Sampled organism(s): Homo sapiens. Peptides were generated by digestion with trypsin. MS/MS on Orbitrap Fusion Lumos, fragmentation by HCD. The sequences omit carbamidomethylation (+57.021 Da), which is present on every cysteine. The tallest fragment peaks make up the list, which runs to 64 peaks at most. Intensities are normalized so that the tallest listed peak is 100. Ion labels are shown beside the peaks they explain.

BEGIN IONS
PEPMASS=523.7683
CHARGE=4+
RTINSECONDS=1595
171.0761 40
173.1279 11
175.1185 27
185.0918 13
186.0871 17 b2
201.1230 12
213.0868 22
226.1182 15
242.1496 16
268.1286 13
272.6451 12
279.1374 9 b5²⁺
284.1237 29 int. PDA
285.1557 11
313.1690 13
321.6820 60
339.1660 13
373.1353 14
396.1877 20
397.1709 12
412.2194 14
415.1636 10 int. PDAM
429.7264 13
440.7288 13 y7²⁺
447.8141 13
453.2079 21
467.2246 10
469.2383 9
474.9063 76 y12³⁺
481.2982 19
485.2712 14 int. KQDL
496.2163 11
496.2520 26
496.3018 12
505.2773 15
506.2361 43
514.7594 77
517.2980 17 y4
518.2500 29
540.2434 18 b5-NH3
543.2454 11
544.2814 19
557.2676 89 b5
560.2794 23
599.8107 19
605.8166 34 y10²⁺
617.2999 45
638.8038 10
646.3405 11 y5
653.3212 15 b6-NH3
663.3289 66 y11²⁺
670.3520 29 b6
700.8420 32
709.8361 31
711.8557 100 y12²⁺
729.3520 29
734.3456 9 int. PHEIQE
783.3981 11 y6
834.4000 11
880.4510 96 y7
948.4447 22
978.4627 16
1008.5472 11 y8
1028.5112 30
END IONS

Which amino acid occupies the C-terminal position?
Lysine, K.

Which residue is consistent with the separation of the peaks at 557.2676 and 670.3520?
Gap: 113.0844 | Match: leucine or isoleucine (L/I) | Residue mass: 113.0841

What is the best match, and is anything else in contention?
ANKQDLPDAMKPHEIQEK
Estimated confidence: high

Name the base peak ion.
At m/z 711.8557 the ion is y12²⁺, which denotes the last 12 residues (PDAMKPHEIQEK), charge 2+.